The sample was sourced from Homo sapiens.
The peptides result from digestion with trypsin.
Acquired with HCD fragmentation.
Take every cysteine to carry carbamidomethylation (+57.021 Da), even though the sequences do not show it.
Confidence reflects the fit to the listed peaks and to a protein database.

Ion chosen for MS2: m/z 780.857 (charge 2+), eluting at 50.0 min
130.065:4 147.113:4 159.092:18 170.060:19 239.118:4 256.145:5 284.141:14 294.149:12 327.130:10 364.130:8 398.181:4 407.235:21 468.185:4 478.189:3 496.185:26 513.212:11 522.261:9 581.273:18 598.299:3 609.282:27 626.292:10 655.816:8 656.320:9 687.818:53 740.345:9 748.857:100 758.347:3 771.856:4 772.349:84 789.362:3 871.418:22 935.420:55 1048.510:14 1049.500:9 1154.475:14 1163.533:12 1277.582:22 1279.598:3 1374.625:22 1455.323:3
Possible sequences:
1) WPNDIYYSDLM(ox)K - firm
Modifications: oxidation on M11
Formula: C72H101N15O22S
Calculated mass: 1559.6966 Da
From protein: Biotin--protein ligase (HLCS, P50747)
Residues: 568-579
Protein's organism: Homo sapiens
Neutral mass: 1559.699 Da
Explained peaks:
mz,ion
748.86,p-CH4SO++
772.35,y6
935.42,y7
687.82,y11++
609.28,y5
496.19,b4-NH3
1374.63,y11
871.42,y7-CH4SO
1277.58,y10
407.24,y3
159.09,imm(W)
1154.48,b9
284.14,b2
1048.51,y8
294.15,y2
1163.53,y9
513.21,b4
626.29,b5
327.13,internal-PND
656.32,y11-CH4SO++ 13C
522.26,y4
655.82,y11-CH4SO++
256.15,a2
771.86,p-H2O++
398.18,b3
147.11,y1
789.36,b6
598.30,a5